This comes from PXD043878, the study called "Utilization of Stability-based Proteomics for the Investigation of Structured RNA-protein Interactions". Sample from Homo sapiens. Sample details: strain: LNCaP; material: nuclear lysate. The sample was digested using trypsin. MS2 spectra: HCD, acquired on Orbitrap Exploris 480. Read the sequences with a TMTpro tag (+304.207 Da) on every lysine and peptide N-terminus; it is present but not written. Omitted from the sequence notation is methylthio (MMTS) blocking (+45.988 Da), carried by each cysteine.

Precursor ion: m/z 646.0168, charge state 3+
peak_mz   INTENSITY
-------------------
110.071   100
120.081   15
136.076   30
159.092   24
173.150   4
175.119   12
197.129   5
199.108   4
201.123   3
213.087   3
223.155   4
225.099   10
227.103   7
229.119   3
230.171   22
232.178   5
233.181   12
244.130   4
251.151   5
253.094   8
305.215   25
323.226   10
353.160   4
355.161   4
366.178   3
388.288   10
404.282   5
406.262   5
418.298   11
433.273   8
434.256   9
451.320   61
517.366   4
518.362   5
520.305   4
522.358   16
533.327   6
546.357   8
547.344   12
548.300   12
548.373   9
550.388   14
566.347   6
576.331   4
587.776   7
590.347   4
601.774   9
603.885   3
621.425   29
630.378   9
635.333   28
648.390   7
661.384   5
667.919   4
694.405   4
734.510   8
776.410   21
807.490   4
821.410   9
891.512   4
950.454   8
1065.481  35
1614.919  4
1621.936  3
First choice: TNDWEDHLAVK [firm]
Modified residues: only the fixed ones; Precursor mass error: -3.2 ppm; Matched intensity: 52%; Cleavages seen: 10 of 10; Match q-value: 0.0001; Neutral mass: 1935.029 Da; Termini: one end was not made by the enzyme; Order not fixed by the main ion series: none
What each peak is: 110.071: imm H | 451.320: y1 | 1065.481: b6 | 621.425: y3 | 635.333: b3 | 305.215: tag ion | 159.092: imm W | 550.388: y2 | 225.099: DH-CO internal | 821.410: b4 | 601.774: b7++ | 950.454: b5 | 253.094: DH internal | 734.510: y4 | 406.262: b1 | 251.151: HL internal | 520.305: b2 | 223.155: HL-CO internal | 366.178: DHL internal